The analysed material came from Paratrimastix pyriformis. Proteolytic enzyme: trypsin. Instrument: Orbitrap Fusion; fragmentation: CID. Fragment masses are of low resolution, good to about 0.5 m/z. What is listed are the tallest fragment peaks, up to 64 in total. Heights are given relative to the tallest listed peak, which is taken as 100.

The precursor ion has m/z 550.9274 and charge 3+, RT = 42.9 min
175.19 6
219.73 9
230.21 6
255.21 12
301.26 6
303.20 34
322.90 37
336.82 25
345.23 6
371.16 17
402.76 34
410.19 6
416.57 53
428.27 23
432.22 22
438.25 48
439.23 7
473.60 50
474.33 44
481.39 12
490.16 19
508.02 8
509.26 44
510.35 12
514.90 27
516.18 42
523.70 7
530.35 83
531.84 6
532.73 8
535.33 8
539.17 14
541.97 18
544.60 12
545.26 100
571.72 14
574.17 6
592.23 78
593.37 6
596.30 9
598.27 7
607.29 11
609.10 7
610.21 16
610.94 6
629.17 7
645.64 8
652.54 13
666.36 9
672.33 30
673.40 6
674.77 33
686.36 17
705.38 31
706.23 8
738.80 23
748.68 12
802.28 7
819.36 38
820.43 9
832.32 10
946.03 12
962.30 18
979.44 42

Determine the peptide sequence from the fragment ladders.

The precursor at m/z 550.9274, charge 3+, has a neutral mass of 1649.760 Da.

y ions in order from the C-terminus, measured from water plus a proton (19.018):
y1 175.19: +156.17 = R
y2 303.20: +128.01 = Q
y3 432.22: +129.02 = E
y4 592.23: +160.01 = C(+57.02)
y5 705.38: +113.15 = L/I
y6 819.36: +113.98 = N
y7 979.44: +160.08 = C(+57.02)
The whole peptide (MH+) lies 671.33 above the last y ion, matching residues not identified by this step

b series (read from the N-terminus; start 1.007, a proton):
b1 301.26: +300.25 = A with the terminal +229.16
b2 438.25: +136.99 = H
b3 509.26: +71.01 = A
b4 672.33: +163.07 = Y
b5 832.32: +159.99 = C(+57.02)

This spectrum was matched to (+229.16)-AHAYC(+57.02)NLC(+57.02)EQR, which has a computed mass of 1649.761 Da. These steps cannot tell L from I.

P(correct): 0.99
Annotation: 545.26 prec-H2O+++ | 530.35 b7++ | 592.23 y4 | 416.57 b5++ | 473.60 b6++ | 438.25 b2 | 509.26 b3 | 979.44 y7 | 819.36 y6 | 303.20 y2 | 674.77 b9++ | 705.38 y5 | 672.33 b4 | 336.82 b4++ | 738.80 b10++ | 432.22 y3 | 490.16 y7++ | 610.21 b8++ | 571.72 y8++ | 481.39 y7-H2O++ or a3 | 510.35 b3 13C | 255.21 b3++ | 607.29 y9++ | 832.32 b5 | 219.73 b2++ | 820.43 y6 13C | 706.23 y5 13C | 439.23 b2 13C | 598.27 y9-H2O++ | 673.40 b4 13C | 301.26 b1 | 593.37 y4 13C | 175.19 y1 | 574.17 y4-H2O